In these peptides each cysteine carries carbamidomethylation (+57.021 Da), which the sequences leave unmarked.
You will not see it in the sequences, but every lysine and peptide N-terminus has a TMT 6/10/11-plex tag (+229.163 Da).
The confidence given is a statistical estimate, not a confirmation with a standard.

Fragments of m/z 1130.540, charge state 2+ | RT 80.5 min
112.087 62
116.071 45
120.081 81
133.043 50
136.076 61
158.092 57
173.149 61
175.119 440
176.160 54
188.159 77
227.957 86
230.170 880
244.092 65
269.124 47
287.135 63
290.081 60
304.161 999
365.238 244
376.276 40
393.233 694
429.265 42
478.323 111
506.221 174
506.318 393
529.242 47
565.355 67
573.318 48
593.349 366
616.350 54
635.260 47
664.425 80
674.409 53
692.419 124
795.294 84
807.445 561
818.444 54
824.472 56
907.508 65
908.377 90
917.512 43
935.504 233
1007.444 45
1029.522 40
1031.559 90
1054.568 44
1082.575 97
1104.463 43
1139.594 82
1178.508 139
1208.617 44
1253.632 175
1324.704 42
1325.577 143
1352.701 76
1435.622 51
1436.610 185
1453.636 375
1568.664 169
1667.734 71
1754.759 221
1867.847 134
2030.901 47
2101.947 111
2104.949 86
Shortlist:
1. YLSVDQFGNVLCESDER, probability 99%
PTMs: only the fixed ones; Chemical formula: C94[13C]4H151N24[15N]O34S; Share of listed intensity explained: 87%; Protein's organism: Drosophila melanogaster; Precursor neutral mass: 2259.065 Da
Fragment annotation: 175.119 y1; 304.161 y2; 506.221 y4; 635.260 y5; 795.294 y6; 908.377 y7; 1007.444 y8; 1178.508 y10; 1325.577 y11; 1453.636 y12; 1568.664 y13; 1667.734 y14; 1754.759 y15; 1867.847 y16; 393.233 b1; 506.318 b2; 593.349 b3; 692.419 b4; 807.445 b5; 935.504 b6; 1082.575 b7; 1139.594 b8; 1253.632 b9; 1352.701 b10; 158.092 y1-NH3; 287.135 y2-NH3; 1104.463 y9-NH3; 1435.622 y12-H2O; 1436.610 y12-NH3; 674.409 b4-H2O; 365.238 a1; 478.323 a2; 565.355 a3; 664.425 a4; 907.508 a6; 1324.704 a10; 244.092 DQ internal; 290.081 CE internal; 112.087 immonium R-NH3; 120.081 immonium F; 133.043 immonium C(cam); 136.076 immonium Y; 230.170 intact tag

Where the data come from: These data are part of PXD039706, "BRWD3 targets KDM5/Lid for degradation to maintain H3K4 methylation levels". Species of origin: Drosophila melanogaster. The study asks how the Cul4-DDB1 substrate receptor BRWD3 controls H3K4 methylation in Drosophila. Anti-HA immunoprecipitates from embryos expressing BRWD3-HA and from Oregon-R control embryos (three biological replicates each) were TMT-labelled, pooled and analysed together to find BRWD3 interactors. Sample conditions: material: embryos; time: 18-24 h after egg laying; extract: anti-HA immunoprecipitation; mixed conditions: BRWD3-HA IP and Oregon-R control IP, 3 replicates each. Proteolysis: trypsin. Mass spectrometer Orbitrap Fusion, fragmentation HCD.